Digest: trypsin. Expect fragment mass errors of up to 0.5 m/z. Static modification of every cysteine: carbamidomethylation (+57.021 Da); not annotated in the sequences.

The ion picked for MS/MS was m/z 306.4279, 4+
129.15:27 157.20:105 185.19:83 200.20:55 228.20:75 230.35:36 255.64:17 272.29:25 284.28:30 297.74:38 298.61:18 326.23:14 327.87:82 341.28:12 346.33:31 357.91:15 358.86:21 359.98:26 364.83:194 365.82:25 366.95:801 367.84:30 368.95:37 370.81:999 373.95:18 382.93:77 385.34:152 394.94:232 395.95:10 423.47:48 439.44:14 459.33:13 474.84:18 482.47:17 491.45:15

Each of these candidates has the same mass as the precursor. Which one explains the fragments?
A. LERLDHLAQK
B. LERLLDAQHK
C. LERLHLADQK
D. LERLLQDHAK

Answer: A

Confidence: almost certain, 99%
Assignments:
- 346.33: y(3)
- 327.87: y(8)³⁺
- 370.81: y(9)³⁺
- 382.93: b(6)²⁺